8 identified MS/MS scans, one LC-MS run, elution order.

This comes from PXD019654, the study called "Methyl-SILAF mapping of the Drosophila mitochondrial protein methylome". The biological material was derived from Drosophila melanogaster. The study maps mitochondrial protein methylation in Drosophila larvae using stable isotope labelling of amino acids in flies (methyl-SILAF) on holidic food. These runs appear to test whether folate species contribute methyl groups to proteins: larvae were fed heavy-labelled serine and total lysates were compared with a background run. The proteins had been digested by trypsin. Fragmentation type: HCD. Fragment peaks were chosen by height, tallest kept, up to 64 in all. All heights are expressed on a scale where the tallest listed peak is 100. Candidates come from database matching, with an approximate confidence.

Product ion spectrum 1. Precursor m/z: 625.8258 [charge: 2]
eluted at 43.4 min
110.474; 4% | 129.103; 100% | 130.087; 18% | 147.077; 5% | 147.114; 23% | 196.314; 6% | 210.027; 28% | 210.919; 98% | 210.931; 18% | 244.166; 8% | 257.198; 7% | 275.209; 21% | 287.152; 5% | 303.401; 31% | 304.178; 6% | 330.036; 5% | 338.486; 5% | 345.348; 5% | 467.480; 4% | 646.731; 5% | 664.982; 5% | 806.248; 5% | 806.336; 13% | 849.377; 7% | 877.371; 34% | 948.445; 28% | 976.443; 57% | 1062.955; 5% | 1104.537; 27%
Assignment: FRDEEEAVKK (very high)
Mods: none | Molecular formula: C54H87N15O19 | Theoretical neutral mass: 1249.6303 Da | Bond coverage: 5 of 9 | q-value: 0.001 | Protein's organism: Drosophila melanogaster
Fragment ions: y_1 (147.114) | y_2 (275.209) | b_2 (304.178) | b_6 (806.336) | b_7 (877.371) | b_8 (976.443) | b_9 (1104.537) | y_1-H2O (129.103) | y_1-NH3 (130.087) | y_2-H2O (257.198) | b_2-NH3 (287.152) | a_7 (849.377) | a_8 (948.445)

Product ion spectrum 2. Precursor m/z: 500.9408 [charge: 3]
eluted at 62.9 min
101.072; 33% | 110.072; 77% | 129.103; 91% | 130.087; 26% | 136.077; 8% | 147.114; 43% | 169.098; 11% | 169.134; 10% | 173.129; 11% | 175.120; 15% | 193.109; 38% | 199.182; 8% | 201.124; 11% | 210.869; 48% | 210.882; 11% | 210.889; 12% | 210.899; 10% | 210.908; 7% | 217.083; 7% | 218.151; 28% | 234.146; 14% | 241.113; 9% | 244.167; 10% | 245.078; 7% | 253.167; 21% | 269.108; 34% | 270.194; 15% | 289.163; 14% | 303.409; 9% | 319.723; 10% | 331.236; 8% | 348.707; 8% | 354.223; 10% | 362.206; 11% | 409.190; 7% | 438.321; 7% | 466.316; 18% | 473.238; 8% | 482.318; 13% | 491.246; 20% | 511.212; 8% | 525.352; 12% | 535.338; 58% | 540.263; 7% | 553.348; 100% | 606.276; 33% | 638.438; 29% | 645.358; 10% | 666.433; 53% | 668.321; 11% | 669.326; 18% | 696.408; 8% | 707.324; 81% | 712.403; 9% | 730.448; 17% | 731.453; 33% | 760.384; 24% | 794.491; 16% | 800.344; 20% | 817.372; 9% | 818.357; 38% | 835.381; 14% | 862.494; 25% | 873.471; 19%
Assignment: IRPVSLQTDEQSK (very high)
Mods: none | Molecular formula: C63H109N19O23 | Theoretical neutral mass: 1499.7944 Da | Bond coverage: 10 of 12 | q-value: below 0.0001
Fragment ions: y_1 (147.114) | y_2 (234.146) | y_3 (362.206) | y_4 (491.246) | y_5 (606.276) | y_6 (707.324) | y_7 (835.381) | b_2 (270.194) | b_4 (466.316) | b_5 (553.348) | b_6 (666.433) | b_7 (794.491) | y_1-H2O (129.103) | y_1-NH3 (130.087) | y_4-H2O (473.238) | y_7-H2O (817.372) | y_7-NH3 (818.357) | y_7-H2O++ (409.190) | b_2-NH3 (253.167) | b_3-H2O++ (175.120) | b_5-H2O (535.338) | a_4 (438.321) | a_5 (525.352) | a_6 (638.438) | internal SL-CO (173.129) | internal SL (201.124) | internal TD (217.083) | internal DE (245.078) | imm(Q) (101.072)
Further peaks fit a co-eluting peptide: HMTVAQLAK/2 at m/z 499.78, with y_2 (218.151) | b_2 (269.108) | y_3 (331.236) | b_5 (540.263) | b_6 (668.321) | y_7 (730.448)

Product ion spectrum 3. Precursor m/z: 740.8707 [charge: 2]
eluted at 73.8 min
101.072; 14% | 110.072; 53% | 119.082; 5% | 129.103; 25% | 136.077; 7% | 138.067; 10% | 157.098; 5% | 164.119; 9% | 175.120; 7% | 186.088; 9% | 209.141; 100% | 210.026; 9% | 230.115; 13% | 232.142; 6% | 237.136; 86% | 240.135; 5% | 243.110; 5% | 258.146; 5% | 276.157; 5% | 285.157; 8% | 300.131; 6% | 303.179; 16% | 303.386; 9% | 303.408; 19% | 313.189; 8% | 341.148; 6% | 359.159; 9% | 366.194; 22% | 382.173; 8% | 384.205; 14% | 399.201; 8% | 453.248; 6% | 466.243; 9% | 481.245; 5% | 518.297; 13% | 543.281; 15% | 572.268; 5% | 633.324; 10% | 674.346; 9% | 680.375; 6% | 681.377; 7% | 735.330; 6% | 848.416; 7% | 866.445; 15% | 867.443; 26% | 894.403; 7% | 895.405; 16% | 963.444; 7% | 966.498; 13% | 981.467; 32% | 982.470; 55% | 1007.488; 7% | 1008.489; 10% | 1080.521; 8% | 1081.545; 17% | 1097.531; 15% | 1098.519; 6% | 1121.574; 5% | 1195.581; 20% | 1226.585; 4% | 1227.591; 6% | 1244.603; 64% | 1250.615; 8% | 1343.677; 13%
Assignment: HVFMGYIDNKEK (very high)
Mods: none | Molecular formula: C67H101N17O19S | Theoretical neutral mass: 1479.7180 Da | Bond coverage: 9 of 11 | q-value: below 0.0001 | Protein's organism: Drosophila melanogaster
Fragment ions: y_2 (276.157) | y_4 (518.297) | y_5 (633.324) | y_8 (966.498) | y_9 (1097.531) | y_10 (1244.603) | y_11 (1343.677) | b_2 (237.136) | b_3 (384.205) | b_5 (572.268) | b_6 (735.330) | b_7 (848.416) | b_8 (963.444) | y_1-H2O (129.103) | y_2-H2O (258.146) | y_10-H2O (1226.585) | b_3-H2O (366.194) | a_2 (209.141) | imm(H) (110.072) | imm(Y) (136.077) | y_10-H2O isotope (1227.591)

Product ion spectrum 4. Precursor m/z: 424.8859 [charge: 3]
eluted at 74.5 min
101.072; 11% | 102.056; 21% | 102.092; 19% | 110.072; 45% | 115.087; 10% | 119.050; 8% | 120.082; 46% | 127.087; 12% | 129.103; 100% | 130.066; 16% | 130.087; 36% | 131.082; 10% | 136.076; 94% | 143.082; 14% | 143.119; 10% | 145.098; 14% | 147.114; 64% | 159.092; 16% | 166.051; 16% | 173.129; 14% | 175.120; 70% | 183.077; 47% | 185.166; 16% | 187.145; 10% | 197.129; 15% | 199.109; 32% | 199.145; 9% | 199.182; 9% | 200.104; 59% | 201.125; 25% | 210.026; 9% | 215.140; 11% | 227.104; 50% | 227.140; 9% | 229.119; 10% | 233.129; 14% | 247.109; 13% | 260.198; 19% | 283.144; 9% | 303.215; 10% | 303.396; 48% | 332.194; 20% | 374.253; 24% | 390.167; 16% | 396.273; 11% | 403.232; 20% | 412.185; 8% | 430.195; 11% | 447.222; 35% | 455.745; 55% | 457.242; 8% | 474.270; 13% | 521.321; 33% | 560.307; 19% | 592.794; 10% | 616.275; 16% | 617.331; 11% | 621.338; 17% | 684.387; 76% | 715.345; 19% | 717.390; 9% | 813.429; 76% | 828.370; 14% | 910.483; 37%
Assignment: AQYPEYFAKR (very high)
Mods: none | Molecular formula: C60H85N15O16 | Theoretical neutral mass: 1271.6299 Da | Bond coverage: 8 of 9 | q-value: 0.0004 | Protein's organism: Drosophila melanogaster
Fragment ions: y_1 (175.120) | y_2 (303.215) | y_3 (374.253) | y_4 (521.321) | y_5 (684.387) | y_6 (813.429) | y_7 (910.483) | y_7++ (455.745) | b_2 (200.104) | y_9-NH3++ (592.794) | b_2-NH3 (183.077) | internal PE-CO (199.109) | internal PE (227.104) | internal YPE (390.167) | imm(Q) (101.072) | imm(E) (102.056) | imm(F) (120.082) | imm(Y) (136.076)

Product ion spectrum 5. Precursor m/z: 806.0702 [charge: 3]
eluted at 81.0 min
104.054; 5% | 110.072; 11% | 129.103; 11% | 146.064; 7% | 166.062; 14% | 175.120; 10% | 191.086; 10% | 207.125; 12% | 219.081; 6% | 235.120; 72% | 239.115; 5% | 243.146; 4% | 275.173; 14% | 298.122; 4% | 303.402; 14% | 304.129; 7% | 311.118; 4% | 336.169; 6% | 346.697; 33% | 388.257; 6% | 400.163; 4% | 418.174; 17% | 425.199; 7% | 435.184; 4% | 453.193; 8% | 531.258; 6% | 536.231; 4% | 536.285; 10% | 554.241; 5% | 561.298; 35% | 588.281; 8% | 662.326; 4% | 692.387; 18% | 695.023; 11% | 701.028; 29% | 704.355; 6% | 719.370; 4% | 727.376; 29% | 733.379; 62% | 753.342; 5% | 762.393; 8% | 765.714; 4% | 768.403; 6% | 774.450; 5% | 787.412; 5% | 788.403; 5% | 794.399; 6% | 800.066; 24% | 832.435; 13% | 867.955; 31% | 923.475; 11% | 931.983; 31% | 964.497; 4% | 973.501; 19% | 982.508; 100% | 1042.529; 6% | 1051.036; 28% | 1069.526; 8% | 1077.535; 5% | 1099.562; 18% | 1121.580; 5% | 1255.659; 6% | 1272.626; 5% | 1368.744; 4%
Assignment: MSPHTQAQVISDKWDRPYTR (very high)
Mods: none | Molecular formula: C105H162N32O32S | Theoretical neutral mass: 2415.1754 Da | Bond coverage: 13 of 19 | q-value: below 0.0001 | Protein's organism: Drosophila melanogaster
Fragment ions: y_1 (175.120) | y_4 (536.285) | y_5 (692.387) | y_5++ (346.697) | y_8 (1121.580) | y_8++ (561.298) | y_10++ (662.326) | y_12++ (768.403) | y_13++ (832.435) | y_14++ (867.955) | y_15++ (931.983) | y_16++ (982.508) | y_17++ (1051.036) | y_17+++ (701.028) | y_18++ (1099.562) | y_18+++ (733.379) | y_19+++ (762.393) | b_2 (219.081) | b_4 (453.193) | b_5 (554.241) | b_7 (753.342) | y_15-NH3++ (923.475) | y_16-H2O++ (973.501) | y_17-NH3++ (1042.529) | b_3-H2O (298.122) | b_4-H2O (435.184) | b_5-H2O (536.231) | a_2 (191.086) | a_4 (425.199) | p-H2O+++ (800.066) | internal PH-CO (207.125) | internal PH (235.120) | internal HT (239.115) | internal PHT (336.169) | imm(M) (104.054) | imm(H) (110.072)

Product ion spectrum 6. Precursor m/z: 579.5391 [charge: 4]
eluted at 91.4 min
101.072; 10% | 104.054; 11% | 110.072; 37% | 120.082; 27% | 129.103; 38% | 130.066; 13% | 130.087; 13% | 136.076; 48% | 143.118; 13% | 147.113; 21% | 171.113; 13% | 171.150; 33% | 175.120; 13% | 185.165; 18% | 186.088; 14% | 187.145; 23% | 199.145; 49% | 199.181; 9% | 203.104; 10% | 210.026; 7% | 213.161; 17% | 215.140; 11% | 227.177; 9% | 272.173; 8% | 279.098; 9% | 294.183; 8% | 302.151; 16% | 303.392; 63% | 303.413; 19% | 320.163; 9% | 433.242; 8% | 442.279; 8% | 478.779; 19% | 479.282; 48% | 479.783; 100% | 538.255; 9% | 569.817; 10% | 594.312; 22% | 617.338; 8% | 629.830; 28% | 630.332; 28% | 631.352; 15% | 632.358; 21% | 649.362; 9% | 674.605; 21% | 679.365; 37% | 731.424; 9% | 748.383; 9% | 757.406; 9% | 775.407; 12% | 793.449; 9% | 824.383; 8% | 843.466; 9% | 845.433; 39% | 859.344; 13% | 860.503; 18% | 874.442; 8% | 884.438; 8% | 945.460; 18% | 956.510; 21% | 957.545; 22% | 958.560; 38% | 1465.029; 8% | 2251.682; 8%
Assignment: ANETEEQGVVAMTNYHLRPR (high)
Mods: none | Molecular formula: C97H155N31O33S | Theoretical neutral mass: 2314.1124 Da | Bond coverage: 8 of 19 | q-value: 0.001 | Protein's organism: Drosophila melanogaster
Fragment ions: y_1 (175.120) | y_2 (272.173) | y_9++ (594.312) | y_10++ (629.830) | y_11++ (679.365) | y_13++ (757.406) | b_2 (186.088) | b_8 (859.344) | imm(Q) (101.072) | imm(M) (104.054) | imm(H) (110.072) | imm(Y) (136.076) | y_10++ isotope (630.332)

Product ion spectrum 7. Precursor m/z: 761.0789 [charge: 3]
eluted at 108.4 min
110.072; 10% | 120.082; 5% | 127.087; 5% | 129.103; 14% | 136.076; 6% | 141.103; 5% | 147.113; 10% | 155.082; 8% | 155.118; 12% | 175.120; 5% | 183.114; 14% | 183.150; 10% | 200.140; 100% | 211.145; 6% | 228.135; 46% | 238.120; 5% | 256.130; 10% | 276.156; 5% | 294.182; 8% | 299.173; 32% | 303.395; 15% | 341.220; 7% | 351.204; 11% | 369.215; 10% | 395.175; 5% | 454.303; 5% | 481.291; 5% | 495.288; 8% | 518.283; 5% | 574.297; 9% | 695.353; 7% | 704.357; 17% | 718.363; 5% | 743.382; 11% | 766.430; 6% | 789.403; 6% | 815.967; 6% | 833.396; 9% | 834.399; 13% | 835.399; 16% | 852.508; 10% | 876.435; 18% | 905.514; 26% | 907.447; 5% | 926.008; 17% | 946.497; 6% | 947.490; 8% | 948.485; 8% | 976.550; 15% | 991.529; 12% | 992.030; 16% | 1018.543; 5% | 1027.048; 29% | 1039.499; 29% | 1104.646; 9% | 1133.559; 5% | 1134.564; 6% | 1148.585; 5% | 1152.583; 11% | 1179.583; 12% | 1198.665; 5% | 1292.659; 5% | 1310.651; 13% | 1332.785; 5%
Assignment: NIAMGYVAENLKAPGTKVEFK isolated at M+1 (high)
Mods: none | Molecular formula: C103H166N26O30S | Theoretical neutral mass: 2279.1984 Da | Bond coverage: 10 of 20
Fragment ions: y_1 (147.113) | y_2 (294.182) | y_8 (905.514) | y_9 (976.550) | y_10 (1104.646) | y_14++ (766.430) | y_15++ (815.967) | y_17++ (926.008) | y_18++ (991.529) | y_19++ (1027.048) | b_2 (228.135) | b_3 (299.173) | y_1-H2O (129.103) | y_19-NH3++ (1018.543) | a_2 (200.140) | internal PG-CO (127.087) | internal PG (155.082) | internal PGT-H2O (238.120) | internal PGT (256.130) | imm(F) (120.082) | imm(Y) (136.076) | y_18++ isotope (992.030)
Further peaks fit a co-eluting peptide: LPGTIYSAAEEIEK/2 at m/z 760.90, with b_2 (211.145) | y_2 (276.156) | b_4 (369.215) | y_4 (518.283) | y_6 (718.363) | y_7 (789.403) | y_8 (876.435) | y_9 (1039.499) | y_10 (1152.583) | y_12 (1310.651)

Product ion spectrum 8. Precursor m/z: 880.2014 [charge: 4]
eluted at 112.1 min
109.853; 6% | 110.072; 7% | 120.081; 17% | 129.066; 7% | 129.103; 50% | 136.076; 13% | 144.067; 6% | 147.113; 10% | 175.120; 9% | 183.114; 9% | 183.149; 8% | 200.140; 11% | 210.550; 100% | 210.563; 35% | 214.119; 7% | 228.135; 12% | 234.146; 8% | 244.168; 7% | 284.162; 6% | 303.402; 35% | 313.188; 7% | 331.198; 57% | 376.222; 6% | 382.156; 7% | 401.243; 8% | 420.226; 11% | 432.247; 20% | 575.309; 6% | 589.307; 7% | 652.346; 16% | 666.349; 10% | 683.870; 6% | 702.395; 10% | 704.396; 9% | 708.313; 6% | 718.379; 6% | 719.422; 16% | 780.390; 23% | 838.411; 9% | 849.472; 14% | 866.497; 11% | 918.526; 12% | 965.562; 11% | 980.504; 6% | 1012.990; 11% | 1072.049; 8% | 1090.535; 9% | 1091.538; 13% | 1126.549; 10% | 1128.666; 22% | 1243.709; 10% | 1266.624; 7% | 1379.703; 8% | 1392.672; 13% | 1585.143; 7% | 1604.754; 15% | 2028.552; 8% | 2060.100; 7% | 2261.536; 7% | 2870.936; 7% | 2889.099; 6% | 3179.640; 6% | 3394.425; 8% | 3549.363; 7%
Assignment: QVAGHLIFVNSTAGVAGYKPDPADESLNAYTPSK (high)
Mods: none | Molecular formula: C157H241N41O51 | Theoretical neutral mass: 3516.7525 Da | Bond coverage: 14 of 33 | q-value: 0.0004
Fragment ions: y_1 (147.113) | y_2 (234.146) | y_3 (331.198) | y_4 (432.247) | y_6 (666.349) | y_7 (780.390) | y_9 (980.504) | y_13 (1392.672) | y_15 (1604.754) | y_21++ (1090.535) | b_2 (228.135) | b_7 (719.422) | b_8 (866.497) | b_9 (965.562) | y_1-H2O (129.103) | y_3-H2O (313.188) | y_10-H2O (1091.538) | b_6-NH3 (589.307) | b_7-NH3 (702.395) | b_8-NH3 (849.472) | b_11-NH3++ (575.309) | a_2 (200.140) | internal AGYK (420.226) | imm(H) (110.072) | imm(F) (120.081) | imm(Y) (136.076)